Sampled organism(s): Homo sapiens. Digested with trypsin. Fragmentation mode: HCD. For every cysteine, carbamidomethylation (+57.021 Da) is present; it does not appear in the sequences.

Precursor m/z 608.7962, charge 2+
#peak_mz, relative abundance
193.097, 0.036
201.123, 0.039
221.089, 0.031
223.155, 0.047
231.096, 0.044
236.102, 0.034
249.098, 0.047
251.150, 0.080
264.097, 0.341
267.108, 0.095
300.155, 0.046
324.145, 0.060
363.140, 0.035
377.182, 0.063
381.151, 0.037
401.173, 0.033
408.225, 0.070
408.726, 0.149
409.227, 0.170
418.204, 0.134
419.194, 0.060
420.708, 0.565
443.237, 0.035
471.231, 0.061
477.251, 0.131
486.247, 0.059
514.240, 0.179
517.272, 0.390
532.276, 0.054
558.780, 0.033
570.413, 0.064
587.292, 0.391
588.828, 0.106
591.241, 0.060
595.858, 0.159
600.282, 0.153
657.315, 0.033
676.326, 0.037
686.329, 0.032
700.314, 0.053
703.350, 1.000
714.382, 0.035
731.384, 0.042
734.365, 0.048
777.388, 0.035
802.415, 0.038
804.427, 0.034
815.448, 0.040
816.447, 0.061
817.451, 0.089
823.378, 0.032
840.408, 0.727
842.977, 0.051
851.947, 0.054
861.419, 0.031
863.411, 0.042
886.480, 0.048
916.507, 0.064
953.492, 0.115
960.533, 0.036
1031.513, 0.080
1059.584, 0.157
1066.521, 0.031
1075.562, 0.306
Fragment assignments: 418.20 (y(3) +NER) | 517.27 (y(4) +V) | 703.35 (y(5) +W) | 840.41 (y(6) +H) | 420.71 (y(6)++) | 953.49 (y(7) +L) | 477.25 (y(7)++) | 558.78 (y(8)++ +Y) | 264.10 (b(2) +(carb)-GY) | 377.18 (b(3) +L) | 514.24 (b(4) +H) | 700.31 (b(5) +W) | 401.17 (y(3)-NH3) | 686.33 (y(5)-NH3) | 823.38 (y(6)-NH3) | 236.10 (a(2)) | 486.25 (a(4)) | 600.28 (precursor-NH3++) | 223.16 (int. LH-CO) | 251.15 (int. LH) | 324.15 (int. HW)
Candidates: {"(carb)-GYLHWVNER": "firm, 99%"}
Formula: C55H77N17O15; Precursor mass error: -0.5 ppm; Protein's organism: Homo sapiens